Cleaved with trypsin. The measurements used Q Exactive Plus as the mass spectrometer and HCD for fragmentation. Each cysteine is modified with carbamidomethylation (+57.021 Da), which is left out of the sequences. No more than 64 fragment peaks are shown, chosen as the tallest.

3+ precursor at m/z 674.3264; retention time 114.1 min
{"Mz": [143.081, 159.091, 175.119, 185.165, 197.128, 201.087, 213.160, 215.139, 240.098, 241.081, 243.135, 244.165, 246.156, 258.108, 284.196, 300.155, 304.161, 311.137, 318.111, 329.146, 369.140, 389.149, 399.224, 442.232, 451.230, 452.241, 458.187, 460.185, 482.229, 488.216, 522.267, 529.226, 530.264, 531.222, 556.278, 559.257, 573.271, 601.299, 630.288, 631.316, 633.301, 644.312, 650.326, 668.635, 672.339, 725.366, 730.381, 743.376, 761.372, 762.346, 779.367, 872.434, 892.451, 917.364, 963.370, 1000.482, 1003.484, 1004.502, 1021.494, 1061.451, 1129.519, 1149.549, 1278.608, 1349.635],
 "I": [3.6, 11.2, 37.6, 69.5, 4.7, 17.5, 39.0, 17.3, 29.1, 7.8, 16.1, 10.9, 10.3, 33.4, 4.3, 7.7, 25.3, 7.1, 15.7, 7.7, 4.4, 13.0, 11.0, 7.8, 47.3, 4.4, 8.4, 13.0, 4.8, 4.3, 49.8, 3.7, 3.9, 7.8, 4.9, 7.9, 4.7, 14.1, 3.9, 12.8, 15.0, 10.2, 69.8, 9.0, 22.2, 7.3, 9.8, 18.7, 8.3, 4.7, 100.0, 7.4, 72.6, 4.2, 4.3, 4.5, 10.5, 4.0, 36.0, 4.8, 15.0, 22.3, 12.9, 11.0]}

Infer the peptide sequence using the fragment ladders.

The uncharged mass of the precursor at m/z 674.3264 (3+) is 2019.957 Da.

y ions, from the C-terminus, starting at water plus a proton (19.018):
y1 175.119: +156.101 = R
y2 304.161: +129.042 = E
y3 451.230: +147.069 = F
y4 522.267: +71.037 = A
y5 650.326: +128.059 = Q
y6 779.367: +129.041 = E
y7 892.451: +113.084 = L/I
y8 1021.494: +129.043 = E
y9 1149.549: +128.055 = Q
y11 1349.635: +200.086 = a gap that may be A + E (this step gives no order)
Remainder from the last y ion to MH+: 671.33 = a gap of unknown composition

For the b series, read from the N-terminus and start from a proton (1.007):
b2 213.160: +212.153 = a gap that may be L/I + V (this step gives no order)
b3 284.196: +71.036 = A
b4 399.224: +115.028 = D
b5 530.264: +131.040 = M
b6 601.299: +71.035 = A
b7 672.339: +71.040 = A
b8 743.376: +71.037 = A
b10 1000.482: +257.106 = a gap that may be A + W, or E + Q (this step gives no order)
b11 1129.519: +129.037 = E

The complement of y 1149.549 lies 129.05 from b 743.376: E

What the steps support is (212.153 Da)ADMAAAEQELEQAFER; they leave the rest open. Read L as L or I.

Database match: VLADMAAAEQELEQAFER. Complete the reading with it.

212.153: VL, 212.152 by calculation
Calculated mass 2019.957 Da; observed 2019.957 Da.

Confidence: near certain, 99%
Fragment matches:
175.119,y1
304.161,y2
451.230,y3
522.267,y4
650.326,y5
779.367,y6
892.451,y7
1021.494,y8
1149.549,y9
1349.635,y11
213.160,b2
284.196,b3
399.224,b4
530.264,b5
601.299,b6
672.339,b7
743.376,b8
1000.482,b10
1129.519,b11
633.301,y5-NH3
762.346,y6-NH3
1003.484,y8-H2O
725.366,b8-H2O
185.165,a2
143.081,internal AA
201.087,internal AE
215.139,internal EL-CO
240.098,internal EQ-H2O
243.135,internal EL
258.108,internal EQ
300.155,internal LAD
311.137,internal AEQ-H2O
318.111,internal ADM
329.146,internal AEQ
389.149,internal ADMA
442.232,internal LEQA
458.187,internal AEQE